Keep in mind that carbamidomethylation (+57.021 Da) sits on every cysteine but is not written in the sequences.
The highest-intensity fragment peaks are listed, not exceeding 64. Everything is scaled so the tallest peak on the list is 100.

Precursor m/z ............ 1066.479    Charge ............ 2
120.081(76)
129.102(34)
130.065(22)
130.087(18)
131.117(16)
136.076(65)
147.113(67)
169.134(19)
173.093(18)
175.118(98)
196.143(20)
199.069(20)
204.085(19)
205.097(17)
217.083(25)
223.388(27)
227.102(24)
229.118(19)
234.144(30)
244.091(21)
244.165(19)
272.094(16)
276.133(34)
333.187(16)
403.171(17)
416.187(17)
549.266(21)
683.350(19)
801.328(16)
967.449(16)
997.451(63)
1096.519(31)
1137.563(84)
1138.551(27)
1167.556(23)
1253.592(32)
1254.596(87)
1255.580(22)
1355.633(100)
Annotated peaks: immonium Y = 136.08, y1 = 175.12, b2-H2O = 199.07, b2 = 217.08, int. EV = 229.12, y3 = 333.19, y5 = 549.27, y9 = 997.45, y10 = 1096.52, y11 = 1167.56, y12 = 1254.60, y13 = 1355.63
Top hit: ESASSSEVTSAVYN(deam)AVSEGTR
Certainty: 80%
Alternatives: none

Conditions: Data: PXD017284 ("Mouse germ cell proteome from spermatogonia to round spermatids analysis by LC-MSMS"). The sample was sourced from Mus musculus. Experimental condition: material: male germ cells; time: round spermatids; fraction: fraction 1. The proteins were cleaved with trypsin. Recorded with HCD fragmentation (instrument: Q Exactive HF).